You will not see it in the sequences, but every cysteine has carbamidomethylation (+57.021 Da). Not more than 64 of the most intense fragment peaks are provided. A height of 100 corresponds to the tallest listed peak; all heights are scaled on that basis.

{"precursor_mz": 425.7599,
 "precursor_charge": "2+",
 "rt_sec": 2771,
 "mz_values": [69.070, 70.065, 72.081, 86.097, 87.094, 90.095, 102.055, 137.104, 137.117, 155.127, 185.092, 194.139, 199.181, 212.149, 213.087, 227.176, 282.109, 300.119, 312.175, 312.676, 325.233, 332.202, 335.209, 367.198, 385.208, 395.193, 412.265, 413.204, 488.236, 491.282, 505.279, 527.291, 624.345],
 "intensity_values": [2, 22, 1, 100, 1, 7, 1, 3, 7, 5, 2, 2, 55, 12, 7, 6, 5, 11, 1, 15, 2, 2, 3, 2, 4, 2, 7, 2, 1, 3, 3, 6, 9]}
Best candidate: LIPDSIGK[Label:13C(6)15N(2)], probability 99%
Chemical formula: C32[13C]6H67N7[15N]2O12 | Precursor error: +0.2 ppm | Bonds covered: 6 of 7 | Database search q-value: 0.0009 | Neutral mass: 849.505 Da | Stretches of unproven order: none
Interpreted peaks: y1 at 155.127, y2 at 212.149, y3 at 325.233, y4 at 412.265, y5 at 527.291, y6 at 624.345, y6++ at 312.676, b2 at 227.176, y1-H2O at 137.117, y2-H2O at 194.139, a2 at 199.181, int(PD-CO) at 185.092, int(PD) at 213.087, int(PDS-H2O) at 282.109, int(PDS) at 300.119, int(IPDS) at 413.204, immonium P at 70.065, immonium L/I at 86.097

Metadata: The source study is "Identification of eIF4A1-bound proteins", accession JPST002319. Taxon: Homo sapiens. The sample: strain: HEK293; material: cells; extract: streptavidin pulldown; silac mix: light naive cells vs heavy SBP-tagged eIF4A1-expressing cells. Protein digestion was performed with trypsin. Data acquired on Q Exactive.